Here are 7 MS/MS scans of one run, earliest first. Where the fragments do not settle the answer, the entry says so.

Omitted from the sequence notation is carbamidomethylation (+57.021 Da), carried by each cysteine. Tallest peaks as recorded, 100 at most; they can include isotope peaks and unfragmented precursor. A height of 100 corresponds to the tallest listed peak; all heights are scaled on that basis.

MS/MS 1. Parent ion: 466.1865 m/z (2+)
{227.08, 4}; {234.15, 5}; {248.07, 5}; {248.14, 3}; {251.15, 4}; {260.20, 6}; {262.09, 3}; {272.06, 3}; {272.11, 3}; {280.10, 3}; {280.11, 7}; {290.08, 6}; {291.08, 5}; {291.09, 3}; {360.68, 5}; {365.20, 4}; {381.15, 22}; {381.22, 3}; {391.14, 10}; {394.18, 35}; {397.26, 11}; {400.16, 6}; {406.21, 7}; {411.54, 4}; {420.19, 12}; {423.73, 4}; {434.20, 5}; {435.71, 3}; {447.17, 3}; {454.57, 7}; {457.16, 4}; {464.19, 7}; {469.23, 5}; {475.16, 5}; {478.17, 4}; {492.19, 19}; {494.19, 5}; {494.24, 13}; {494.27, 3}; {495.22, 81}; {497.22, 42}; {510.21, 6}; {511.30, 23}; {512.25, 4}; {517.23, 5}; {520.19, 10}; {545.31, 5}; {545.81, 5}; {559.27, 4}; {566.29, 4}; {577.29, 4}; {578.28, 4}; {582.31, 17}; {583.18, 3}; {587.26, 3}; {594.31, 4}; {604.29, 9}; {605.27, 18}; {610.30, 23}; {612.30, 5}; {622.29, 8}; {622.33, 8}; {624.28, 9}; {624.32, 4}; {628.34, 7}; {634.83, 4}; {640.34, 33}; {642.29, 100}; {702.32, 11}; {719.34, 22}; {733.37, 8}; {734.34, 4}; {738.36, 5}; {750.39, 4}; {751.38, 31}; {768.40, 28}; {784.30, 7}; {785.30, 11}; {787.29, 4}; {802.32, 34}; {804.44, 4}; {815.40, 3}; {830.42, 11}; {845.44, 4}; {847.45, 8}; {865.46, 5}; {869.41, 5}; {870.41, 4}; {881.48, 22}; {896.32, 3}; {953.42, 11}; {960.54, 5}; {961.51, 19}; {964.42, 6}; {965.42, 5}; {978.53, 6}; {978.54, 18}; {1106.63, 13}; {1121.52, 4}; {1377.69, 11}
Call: ECFTCSK
Probability correct: 0.90
Ions assigned: 234.15: y2; 262.09: a2; 290.08: b2; 394.18: y3; 495.22: y4; 520.19: b4-H2O; 624.28: y5-H2O; 642.29: y5; 784.30: y6-H2O; 785.30: y6-NH3; 802.32: y6

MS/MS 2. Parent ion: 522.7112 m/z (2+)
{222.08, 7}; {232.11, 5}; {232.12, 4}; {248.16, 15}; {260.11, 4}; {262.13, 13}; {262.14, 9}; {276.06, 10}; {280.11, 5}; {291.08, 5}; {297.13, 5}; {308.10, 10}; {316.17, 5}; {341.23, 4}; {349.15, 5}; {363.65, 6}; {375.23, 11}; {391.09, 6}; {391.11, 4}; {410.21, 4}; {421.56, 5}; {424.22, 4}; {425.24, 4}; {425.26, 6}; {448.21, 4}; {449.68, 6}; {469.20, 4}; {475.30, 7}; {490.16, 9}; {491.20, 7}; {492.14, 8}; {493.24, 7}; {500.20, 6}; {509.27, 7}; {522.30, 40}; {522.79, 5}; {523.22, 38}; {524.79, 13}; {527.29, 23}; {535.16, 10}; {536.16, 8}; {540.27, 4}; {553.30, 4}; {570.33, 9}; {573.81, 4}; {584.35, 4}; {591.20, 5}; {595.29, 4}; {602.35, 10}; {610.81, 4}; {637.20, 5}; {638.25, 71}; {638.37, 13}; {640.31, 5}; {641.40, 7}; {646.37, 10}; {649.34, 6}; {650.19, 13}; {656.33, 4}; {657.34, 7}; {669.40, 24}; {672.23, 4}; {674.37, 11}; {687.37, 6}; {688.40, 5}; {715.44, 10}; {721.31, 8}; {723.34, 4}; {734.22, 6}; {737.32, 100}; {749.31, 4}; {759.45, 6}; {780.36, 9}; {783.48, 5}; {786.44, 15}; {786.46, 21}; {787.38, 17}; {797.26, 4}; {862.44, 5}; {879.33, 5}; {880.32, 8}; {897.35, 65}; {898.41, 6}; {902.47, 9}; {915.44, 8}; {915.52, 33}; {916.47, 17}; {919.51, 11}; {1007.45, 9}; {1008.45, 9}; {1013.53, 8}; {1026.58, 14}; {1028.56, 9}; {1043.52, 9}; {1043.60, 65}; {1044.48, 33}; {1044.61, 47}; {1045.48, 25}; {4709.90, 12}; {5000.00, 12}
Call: FCVDCDTK
Probability correct: 0.70
Ions assigned: 248.16: y2; 280.11: a2; 308.10: b2; 391.09: DCD internal; 490.16: VDCD internal; 492.14: DCDT internal; 638.25: y5; 737.32: y6; 797.26: b6; 879.33: y7-H2O; 880.32: y7-NH3; 897.35: y7

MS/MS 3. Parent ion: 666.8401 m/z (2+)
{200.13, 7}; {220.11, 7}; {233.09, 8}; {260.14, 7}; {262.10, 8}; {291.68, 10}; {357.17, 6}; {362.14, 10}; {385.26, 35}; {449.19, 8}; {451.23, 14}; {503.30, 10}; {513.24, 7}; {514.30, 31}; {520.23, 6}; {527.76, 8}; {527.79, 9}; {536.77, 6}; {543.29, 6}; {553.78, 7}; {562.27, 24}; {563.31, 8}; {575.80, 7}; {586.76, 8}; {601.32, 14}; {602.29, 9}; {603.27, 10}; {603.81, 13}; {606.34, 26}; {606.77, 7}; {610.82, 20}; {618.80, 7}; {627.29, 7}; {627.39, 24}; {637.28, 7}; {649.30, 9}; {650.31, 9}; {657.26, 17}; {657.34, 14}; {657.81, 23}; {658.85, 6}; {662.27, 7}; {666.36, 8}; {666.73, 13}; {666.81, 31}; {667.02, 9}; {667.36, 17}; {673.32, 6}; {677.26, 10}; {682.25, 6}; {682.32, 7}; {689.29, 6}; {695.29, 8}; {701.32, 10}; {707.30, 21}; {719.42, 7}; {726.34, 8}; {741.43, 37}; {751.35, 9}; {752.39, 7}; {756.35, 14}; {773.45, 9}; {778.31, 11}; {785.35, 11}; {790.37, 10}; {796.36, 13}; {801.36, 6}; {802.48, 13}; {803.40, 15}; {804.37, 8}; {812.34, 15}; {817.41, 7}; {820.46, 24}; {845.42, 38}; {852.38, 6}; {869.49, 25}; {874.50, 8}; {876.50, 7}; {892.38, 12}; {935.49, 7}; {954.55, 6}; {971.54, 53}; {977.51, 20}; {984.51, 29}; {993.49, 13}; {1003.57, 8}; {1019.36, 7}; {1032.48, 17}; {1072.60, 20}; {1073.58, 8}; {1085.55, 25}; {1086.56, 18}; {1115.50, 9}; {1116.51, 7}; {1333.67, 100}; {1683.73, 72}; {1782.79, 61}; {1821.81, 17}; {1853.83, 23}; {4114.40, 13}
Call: METPTLTVSPEK
Probability correct: 0.90
Ions assigned: 233.09: a2; 362.14: b3; 527.79: y10-H2O++; 601.32: y11++; 673.32: b6; 756.35: b7-H2O; 773.45: y7; 874.50: y8; 971.54: y9; 1072.60: y10

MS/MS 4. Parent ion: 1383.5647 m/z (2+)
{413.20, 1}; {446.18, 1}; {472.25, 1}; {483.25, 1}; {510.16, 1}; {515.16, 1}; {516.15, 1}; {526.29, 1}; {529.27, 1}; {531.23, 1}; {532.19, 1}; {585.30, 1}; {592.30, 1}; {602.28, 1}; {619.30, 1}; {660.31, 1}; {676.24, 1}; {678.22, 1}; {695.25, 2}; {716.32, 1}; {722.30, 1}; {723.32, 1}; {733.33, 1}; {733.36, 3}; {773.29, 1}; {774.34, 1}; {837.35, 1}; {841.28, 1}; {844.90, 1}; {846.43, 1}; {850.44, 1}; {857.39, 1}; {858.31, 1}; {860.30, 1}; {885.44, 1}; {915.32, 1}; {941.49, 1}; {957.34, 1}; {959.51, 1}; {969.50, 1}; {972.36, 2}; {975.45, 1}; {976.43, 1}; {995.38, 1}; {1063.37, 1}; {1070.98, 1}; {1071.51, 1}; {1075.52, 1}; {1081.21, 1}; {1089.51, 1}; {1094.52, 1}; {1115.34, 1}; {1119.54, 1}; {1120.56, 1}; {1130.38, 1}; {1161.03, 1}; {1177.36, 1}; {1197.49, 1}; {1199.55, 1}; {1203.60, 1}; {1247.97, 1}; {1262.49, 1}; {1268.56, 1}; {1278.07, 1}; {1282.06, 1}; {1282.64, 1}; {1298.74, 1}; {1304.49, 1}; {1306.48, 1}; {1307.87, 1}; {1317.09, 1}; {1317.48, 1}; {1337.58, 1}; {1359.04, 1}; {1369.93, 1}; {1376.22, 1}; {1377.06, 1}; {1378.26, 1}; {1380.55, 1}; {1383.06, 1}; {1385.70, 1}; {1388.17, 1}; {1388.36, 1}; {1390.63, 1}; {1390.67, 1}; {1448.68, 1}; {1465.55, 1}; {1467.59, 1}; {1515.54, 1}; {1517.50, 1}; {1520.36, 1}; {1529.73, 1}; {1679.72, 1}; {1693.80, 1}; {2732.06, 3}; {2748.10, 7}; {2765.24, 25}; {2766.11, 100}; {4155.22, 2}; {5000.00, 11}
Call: QCNEYYNCDTNANCLINENTQK
Probability correct: 0.60
Ions assigned: 472.25: y4-H2O; 515.16: b4-NH3; 532.19: b4; 602.28: y5-NH3; 619.30: y5; 678.22: b5-NH3; 695.25: b5; 716.32: y6-NH3; 733.36: y6; 841.28: b6-NH3; 846.43: y7; 858.31: b6; 941.49: y8-H2O; 959.51: y8; 972.36: b7; 1115.34: b8-NH3; 1119.54: y9; 1515.54: b12-H2O

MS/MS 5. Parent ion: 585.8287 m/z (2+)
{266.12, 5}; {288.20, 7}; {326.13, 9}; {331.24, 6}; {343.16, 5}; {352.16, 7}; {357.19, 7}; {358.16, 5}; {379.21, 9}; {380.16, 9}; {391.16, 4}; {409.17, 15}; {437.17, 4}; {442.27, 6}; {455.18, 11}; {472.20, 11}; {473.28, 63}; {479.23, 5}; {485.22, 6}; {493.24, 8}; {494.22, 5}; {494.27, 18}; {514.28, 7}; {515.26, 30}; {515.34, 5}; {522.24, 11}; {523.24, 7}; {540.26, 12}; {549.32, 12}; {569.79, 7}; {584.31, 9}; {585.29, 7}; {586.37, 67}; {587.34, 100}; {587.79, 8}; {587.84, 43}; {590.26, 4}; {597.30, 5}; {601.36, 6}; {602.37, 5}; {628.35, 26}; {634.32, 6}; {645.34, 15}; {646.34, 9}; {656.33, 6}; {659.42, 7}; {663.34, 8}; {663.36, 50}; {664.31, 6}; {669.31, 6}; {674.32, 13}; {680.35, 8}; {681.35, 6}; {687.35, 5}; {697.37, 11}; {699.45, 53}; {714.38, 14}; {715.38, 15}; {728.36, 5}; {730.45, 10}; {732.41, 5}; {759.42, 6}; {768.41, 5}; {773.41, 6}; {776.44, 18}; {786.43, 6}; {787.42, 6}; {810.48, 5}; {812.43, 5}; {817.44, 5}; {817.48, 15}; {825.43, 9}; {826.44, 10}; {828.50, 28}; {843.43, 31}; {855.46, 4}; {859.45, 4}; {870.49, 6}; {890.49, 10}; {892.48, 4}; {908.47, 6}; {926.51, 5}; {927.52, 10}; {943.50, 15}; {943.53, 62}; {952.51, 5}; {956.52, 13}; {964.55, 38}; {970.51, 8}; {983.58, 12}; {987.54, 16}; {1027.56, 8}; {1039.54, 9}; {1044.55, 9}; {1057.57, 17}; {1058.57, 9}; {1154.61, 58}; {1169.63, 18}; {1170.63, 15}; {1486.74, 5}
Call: LNDELLGQLR
Probability correct: 0.90
Ions assigned: 288.20: y2; 326.13: b3-NH3; 343.16: b3; 358.16: DEL internal; 455.18: b4-NH3; 472.20: b4; 473.28: y4; 699.45: y6; 810.48: y7-H2O; 828.50: y7; 926.51: y8-NH3; 943.53: y8; 1039.54: y9-H2O; 1057.57: y9; 1058.57: y9 isotope
Further peaks fit a co-eluting peptide: QGPNLNGLFGR [z=2] - 379.21: y3; 549.32: y5; 663.36: y6; 776.44: y7; 890.49: y8; 987.54: y9

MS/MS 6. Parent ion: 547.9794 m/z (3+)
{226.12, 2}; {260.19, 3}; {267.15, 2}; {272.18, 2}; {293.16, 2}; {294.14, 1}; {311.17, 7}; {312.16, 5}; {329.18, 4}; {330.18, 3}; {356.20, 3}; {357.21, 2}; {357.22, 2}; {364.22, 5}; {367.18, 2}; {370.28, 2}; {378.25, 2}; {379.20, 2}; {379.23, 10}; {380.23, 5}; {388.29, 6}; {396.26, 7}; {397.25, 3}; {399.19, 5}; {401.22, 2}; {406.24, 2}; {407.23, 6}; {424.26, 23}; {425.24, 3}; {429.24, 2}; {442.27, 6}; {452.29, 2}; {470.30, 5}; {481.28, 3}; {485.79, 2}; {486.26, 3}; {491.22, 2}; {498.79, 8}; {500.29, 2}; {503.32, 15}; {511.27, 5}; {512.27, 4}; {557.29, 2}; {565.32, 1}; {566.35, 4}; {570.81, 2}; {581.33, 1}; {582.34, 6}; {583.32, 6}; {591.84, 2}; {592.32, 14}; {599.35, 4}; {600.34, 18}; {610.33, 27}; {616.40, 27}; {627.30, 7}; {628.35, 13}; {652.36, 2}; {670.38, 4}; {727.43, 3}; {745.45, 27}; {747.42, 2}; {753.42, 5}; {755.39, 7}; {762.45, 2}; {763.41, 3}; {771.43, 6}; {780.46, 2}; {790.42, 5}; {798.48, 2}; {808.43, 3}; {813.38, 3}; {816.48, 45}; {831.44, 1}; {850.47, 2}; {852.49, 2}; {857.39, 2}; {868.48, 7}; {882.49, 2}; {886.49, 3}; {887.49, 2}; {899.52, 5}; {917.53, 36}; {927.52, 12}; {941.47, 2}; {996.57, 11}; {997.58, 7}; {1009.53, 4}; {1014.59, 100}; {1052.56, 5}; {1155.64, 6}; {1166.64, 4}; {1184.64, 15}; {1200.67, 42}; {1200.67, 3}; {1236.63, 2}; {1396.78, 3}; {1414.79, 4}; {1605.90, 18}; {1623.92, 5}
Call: QVTIWPTAELDKLK
Probability correct: 0.99
Ions assigned: 260.19: y2; 311.17: b3-H2O; 312.16: b3-NH3; 329.18: b3; 364.22: y6-H2O++; 370.28: y3-H2O; 388.29: y3; 399.19: PTAE internal; 401.22: TIW internal; 424.26: b4-H2O; 425.24: b4-NH3; 442.27: b4; 470.30: LDKL internal; 486.26: ELDK internal; 498.79: y9-H2O++; 503.32: y4; 512.27: PTAEL internal; 591.84: y10-H2O++; 592.32: y10-NH3++; 610.33: b5-H2O; 616.40: y5; 627.30: PTAELD internal; 628.35: b5; 727.43: y6-H2O; 745.45: y6; 798.48: y7-H2O; 808.43: b7-H2O; 816.48: y7; 899.52: y8-H2O; 917.53: y8; 996.57: y9-H2O; 997.58: y9-H2O isotope; 1014.59: y9; 1200.67: y10; 1236.63: b11-H2O; 1396.78: y12-H2O; 1414.79: y12

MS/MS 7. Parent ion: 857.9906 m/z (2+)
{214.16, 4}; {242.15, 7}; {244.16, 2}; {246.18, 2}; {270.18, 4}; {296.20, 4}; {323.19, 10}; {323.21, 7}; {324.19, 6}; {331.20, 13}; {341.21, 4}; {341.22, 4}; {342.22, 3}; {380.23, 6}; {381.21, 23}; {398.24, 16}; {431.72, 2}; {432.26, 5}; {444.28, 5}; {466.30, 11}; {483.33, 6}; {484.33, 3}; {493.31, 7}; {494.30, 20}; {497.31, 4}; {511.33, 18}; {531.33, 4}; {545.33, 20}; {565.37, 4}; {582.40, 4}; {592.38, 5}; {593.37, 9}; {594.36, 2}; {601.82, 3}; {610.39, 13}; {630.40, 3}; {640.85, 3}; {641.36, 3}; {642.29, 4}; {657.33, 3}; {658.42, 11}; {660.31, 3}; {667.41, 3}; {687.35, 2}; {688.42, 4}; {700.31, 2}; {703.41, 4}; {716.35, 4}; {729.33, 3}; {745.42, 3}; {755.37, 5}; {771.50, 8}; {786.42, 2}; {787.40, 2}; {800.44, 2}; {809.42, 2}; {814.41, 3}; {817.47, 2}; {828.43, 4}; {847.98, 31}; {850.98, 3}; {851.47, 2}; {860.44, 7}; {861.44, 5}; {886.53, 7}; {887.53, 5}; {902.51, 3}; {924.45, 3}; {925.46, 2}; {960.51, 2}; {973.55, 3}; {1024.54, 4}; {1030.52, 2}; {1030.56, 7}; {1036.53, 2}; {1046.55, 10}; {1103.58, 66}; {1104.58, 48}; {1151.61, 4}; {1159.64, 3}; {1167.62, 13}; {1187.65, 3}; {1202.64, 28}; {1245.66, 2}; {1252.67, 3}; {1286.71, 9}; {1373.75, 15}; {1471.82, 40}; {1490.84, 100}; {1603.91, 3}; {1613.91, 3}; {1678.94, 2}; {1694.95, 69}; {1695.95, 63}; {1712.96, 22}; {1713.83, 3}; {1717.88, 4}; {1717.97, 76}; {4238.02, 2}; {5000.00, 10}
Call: QILGLSGCDLLTISPK
Probability correct: 0.90
Ions assigned: 214.16: a2; 242.15: b2; 244.16: y2; 331.20: y3; 444.28: y4; 545.33: y5; 594.36: b6-H2O; 658.42: y6; 771.50: y7; 886.53: y8; 887.53: y8 isotope; 1046.55: y9; 1103.58: y10; 1104.58: y10 isotope

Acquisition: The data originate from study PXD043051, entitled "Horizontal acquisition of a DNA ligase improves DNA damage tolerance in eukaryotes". The biological source of the sample is Adineta vaga. Experimental condition: material: whole animal soluble protein extract. Proteins were digested with trypsin. Measured on timsTOF Pro.